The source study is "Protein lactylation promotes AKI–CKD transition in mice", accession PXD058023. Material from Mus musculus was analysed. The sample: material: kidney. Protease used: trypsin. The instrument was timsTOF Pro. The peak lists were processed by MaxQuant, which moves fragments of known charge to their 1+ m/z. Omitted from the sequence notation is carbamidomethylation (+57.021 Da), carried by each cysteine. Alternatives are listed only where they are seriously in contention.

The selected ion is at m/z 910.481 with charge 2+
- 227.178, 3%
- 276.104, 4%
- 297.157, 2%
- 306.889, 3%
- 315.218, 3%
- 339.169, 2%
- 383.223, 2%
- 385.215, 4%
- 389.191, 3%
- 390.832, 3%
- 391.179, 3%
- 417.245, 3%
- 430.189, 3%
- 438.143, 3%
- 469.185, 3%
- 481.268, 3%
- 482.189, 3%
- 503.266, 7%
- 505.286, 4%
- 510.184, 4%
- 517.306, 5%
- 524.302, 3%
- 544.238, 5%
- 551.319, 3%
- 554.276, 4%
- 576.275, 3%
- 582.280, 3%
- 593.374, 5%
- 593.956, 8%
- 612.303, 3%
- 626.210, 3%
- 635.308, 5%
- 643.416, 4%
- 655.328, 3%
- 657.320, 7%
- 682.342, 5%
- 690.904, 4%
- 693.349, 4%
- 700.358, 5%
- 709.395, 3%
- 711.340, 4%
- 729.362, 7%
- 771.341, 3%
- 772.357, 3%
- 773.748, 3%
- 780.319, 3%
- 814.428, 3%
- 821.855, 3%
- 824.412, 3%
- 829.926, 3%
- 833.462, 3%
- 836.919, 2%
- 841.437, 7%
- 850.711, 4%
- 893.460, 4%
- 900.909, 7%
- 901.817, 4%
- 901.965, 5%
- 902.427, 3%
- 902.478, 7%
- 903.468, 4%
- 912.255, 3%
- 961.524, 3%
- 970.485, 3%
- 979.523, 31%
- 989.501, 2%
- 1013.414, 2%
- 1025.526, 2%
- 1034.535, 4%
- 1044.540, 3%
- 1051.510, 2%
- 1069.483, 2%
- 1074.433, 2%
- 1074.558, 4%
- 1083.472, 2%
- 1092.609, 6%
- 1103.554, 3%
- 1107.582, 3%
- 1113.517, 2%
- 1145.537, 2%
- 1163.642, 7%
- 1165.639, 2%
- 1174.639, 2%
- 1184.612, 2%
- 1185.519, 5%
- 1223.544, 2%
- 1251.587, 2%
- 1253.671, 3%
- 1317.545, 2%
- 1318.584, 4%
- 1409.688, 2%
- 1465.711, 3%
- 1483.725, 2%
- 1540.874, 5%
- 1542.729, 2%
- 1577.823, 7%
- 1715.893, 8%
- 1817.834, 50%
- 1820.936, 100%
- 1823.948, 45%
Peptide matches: {"SINDNIAIFTDVQK(hib)R": "40%", "something unlisted": "60%"}
Observed mass: 1818.947 Da
Ion assignments: b3-H2O at 297.157, b4 at 430.189, y7-H2O(2+) at 481.268, y3 at 517.306, b5 at 544.238, b6 at 657.320, b7-NH3 at 711.340, y6-H2O at 814.428, b8-NH3 at 824.412, b8 at 841.437, precursor-NH3(2+) at 901.965, y7-H2O at 961.524, b9-H2O at 970.485, y7 at 979.523, y8 at 1092.609, y9 at 1163.642, y14-NH3 at 1715.893